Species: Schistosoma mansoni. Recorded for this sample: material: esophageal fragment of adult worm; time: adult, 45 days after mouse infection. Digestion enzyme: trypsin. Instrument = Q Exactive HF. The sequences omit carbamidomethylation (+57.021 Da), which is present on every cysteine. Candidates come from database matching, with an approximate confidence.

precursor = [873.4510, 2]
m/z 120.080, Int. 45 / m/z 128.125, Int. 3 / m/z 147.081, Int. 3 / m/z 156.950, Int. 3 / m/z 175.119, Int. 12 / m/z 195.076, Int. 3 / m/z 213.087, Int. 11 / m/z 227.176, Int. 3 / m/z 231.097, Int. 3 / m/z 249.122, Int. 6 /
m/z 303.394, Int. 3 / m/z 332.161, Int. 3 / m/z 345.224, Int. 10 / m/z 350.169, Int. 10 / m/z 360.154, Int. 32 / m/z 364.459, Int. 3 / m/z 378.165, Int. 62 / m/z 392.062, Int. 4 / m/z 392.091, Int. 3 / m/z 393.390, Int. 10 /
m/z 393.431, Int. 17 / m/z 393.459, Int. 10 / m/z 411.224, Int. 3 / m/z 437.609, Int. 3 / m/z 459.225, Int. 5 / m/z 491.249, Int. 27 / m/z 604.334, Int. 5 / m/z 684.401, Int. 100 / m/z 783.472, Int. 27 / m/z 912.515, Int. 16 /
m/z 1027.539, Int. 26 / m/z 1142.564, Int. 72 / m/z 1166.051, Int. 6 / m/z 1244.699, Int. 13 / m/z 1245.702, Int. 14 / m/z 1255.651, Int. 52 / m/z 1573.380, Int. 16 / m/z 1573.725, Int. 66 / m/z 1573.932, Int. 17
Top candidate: [Acetyl]-STFLLDDEVPIEAVR
Conf.: 0.99
Modifications: acetylation on the N-terminus
Formula: C78H124N18O27
Monoisotopic mass: 1744.8883 Da
Precursor error: -0.5 ppm
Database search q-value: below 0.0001
From protein: Putative 60s ribosomal protein L7a (A0A3Q0KV62)
Location: 2-16
Measured neutral mass: 1744.887 Da
Stretches of unproven order: S1-T2, P10-E12, A13-V14
Assignments: 120.080 is imm F, 175.119 is y(1), 213.087 is b(2)-H2O, 227.176 is int(LL), 231.097 is b(2), 249.122 is int(TF), 345.224 is y(3), 350.169 is a(3), 360.154 is b(3)-H2O, 378.165 is b(3), 411.224 is int(PIEA), 491.249 is b(4), 604.334 is b(5), 684.401 is y(6), 783.472 is y(7), 912.515 is y(8), 1027.539 is y(9), 1142.564 is y(10), 1255.651 is y(11)